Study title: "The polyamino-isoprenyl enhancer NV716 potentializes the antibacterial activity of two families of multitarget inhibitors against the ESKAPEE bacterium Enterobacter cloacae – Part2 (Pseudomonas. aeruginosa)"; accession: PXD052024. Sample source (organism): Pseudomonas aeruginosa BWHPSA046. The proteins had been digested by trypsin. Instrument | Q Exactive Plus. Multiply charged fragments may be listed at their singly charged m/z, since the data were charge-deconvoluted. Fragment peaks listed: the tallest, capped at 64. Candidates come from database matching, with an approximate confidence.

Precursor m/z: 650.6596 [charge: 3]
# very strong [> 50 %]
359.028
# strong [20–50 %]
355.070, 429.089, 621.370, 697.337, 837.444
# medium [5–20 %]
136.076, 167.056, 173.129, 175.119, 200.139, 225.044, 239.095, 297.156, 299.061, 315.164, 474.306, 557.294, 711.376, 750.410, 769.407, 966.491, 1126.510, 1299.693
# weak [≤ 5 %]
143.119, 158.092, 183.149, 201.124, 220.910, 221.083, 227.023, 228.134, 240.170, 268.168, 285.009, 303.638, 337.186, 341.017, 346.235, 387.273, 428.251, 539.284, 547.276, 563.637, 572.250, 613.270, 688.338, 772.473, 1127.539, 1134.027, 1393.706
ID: VTNLEPGLC(cam)ESEFSLVR [0.99]
Modifications: carbamidomethylation on C9; Theoretical neutral mass: 1948.9564 Da; Precursor mass error: +0.3 ppm; Bond coverage: 13 of 16; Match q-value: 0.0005
Peak labels:
175.12  y1
387.27  y3
474.31  y4
621.37  y5
750.41  y6
837.44  y7
966.49  y8
1126.51  y9
697.34  y12^2
201.12  b2
315.16  b3
428.25  b4
557.29  b5
711.38  b7
158.09  y1-NH3
688.34  y12-H2O^2
297.16  b3-H2O
539.28  b5-H2O
173.13  a2
268.17  int(PGL)